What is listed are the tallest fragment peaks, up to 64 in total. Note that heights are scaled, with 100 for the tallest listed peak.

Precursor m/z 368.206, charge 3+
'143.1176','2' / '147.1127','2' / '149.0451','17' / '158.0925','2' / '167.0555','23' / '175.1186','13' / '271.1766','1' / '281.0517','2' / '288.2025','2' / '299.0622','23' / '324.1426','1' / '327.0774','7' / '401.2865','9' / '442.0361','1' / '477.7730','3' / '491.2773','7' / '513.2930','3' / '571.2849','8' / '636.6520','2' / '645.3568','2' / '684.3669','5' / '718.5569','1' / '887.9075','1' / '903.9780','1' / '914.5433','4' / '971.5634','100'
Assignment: MGLREDLLR
Reliability: very strong
Modifications: none; Molecular formula: C46H83N15O14S; Calculated mass: 1101.5965 Da; Share of listed intensity explained: 56%; Bond coverage: 6 of 8; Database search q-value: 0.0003; Measured neutral mass: 1101.596 Da; Order taken from the database: L3-R4, E5-D6
Fragment annotation: y1-NH3 = 158.0925, y1 = 175.1186, y2-NH3 = 271.1766, y2 = 288.2025, y3 = 401.2865, y8-NH3++ = 477.7730, y5 = 645.3568, y7 = 914.5433, y8 = 971.5634

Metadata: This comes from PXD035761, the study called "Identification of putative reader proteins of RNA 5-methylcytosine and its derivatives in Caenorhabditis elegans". In terms of species, the sample is from Caenorhabditis elegans. Sample conditions: material: whole worm lysate, RNA bait pulldown; time: gravid adult; medium: NGM plates with E. coli HB101. Digest: trypsin. The instrument was Q Exactive. The software merged each recognised isotope cluster into one peak at charge 1.